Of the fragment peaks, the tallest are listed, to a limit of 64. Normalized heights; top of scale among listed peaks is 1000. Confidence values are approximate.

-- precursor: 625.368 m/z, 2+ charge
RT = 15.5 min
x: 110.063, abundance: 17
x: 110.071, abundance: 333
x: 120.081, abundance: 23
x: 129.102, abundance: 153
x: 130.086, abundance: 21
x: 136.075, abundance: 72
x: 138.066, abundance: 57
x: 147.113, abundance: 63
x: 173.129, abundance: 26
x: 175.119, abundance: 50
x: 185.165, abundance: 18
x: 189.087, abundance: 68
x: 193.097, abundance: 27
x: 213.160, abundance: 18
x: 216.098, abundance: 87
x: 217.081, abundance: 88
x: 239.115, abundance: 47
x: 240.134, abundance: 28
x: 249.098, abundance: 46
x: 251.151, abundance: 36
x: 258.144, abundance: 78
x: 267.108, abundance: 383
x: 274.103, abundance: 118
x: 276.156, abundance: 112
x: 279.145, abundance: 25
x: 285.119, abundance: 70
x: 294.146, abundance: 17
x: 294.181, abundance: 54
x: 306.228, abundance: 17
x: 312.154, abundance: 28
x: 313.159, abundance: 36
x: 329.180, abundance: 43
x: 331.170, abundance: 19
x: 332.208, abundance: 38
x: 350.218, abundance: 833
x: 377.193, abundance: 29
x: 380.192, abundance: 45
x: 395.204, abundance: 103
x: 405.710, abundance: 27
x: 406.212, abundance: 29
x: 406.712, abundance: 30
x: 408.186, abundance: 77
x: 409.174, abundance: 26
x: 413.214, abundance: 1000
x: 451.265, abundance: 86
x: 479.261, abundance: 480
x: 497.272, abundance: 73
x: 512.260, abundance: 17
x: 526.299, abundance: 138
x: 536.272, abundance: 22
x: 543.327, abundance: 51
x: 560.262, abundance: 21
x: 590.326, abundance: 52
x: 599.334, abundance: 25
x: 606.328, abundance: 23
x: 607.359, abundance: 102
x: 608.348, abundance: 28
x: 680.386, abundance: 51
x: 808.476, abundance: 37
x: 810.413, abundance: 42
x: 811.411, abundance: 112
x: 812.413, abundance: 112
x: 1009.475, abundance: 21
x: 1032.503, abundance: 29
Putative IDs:
- SQIIKHPSLAR 0.65
Explained peaks: 110.07 (imm. H), 175.12 (y1), 216.10 (b2), 312.15 (b3-NH3), 329.18 (b3), 526.30 (y5-NH3), 543.33 (y5), 680.39 (y6), 808.48 (y7)

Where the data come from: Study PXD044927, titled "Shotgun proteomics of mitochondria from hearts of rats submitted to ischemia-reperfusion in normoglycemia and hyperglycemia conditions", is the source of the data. organism=Rattus norvegicus. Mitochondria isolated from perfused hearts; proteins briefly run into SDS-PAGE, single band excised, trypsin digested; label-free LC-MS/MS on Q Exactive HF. Experimental condition: material: cardiac mitochondria; treatment: ex vivo ischemia-reperfusion; medium: hyperglycemic Krebs-Henseleit buffer. The peptides come from proteins digested with trypsin. Instrument | Q Exactive HF.